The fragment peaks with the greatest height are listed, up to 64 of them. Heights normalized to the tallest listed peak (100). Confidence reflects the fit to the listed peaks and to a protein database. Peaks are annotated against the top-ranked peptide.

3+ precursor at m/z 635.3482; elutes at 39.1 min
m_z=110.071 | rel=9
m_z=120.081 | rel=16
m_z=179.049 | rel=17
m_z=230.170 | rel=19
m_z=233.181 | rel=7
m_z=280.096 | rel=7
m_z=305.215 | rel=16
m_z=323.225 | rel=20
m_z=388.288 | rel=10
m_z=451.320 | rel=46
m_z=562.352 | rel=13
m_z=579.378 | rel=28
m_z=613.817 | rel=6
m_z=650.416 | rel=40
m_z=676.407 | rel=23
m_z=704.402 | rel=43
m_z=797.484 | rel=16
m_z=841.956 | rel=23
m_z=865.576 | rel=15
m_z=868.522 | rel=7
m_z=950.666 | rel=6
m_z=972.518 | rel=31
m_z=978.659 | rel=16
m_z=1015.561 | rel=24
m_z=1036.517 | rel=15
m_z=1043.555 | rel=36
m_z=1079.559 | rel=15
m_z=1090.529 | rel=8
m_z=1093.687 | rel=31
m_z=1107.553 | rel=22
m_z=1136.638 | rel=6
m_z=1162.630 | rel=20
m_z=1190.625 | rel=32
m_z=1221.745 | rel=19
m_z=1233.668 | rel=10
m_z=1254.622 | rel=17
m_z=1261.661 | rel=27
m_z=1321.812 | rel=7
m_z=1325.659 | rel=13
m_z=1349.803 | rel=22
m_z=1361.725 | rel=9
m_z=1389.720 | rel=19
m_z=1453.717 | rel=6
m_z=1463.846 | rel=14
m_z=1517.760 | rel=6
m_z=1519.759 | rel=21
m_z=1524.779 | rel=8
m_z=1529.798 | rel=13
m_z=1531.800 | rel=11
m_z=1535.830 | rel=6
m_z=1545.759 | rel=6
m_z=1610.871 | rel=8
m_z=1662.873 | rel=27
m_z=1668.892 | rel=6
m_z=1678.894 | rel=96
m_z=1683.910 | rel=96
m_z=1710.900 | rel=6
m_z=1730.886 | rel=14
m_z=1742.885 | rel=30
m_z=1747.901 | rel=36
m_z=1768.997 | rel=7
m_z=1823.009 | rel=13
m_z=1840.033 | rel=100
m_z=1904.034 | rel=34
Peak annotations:
y1 +K[+304.2071]: 451.320
y2 +Q: 579.378
y3 +A: 650.416
y4 +F: 797.484
y5 +A: 868.522
b3 +[+304.2071]-RQD: 704.402
b6 +M[+15.9949]AN: 1036.517
b7 +A: 1107.553
b8 +F: 1254.622
b9 +A: 1325.659
b10 +Q: 1453.717
y2-NH3: 562.352
y8-CH4SO: 1136.638
b6-CH4SO: 972.518
b7-CH4SO: 1043.555
b7-NH3: 1090.529
b8-CH4SO: 1190.625
b9-CH4SO: 1261.661
b10-CH4SO: 1389.720
a3: 676.407
a7: 1079.559
precursor: 1904.034
Imm-F: 120.081
intact tag: 305.215
Candidates:
* [+304.2071]-RQDM[+15.9949]ANAFAQK[+304.2071] (confidence 99%)
Elemental formula: C69[13C]14H136N20[15N]4O24S | Monoisotopic mass: 1903.0231 Da | Error: -0.2 ppm | Matched intensity: 39% | Protein match: Engulfment and cell motility 2 (Elmo2, A0A8I6G6K9) | Position in protein: 265-275 | Taxon: Rattus norvegicus | Order not fixed by the main ion series: R1-D3, M4-N6

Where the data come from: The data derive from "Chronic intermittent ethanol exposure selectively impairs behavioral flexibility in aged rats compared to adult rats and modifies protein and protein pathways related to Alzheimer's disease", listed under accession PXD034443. This one is from Rattus norvegicus. Sample details: material: hippocampus; time: young adult (8 weeks old at start); tmt mix: ethanol gavage and water gavage rats; fraction: 4. Protein digestion was performed with trypsin. These spectra were measured on Q Exactive HF.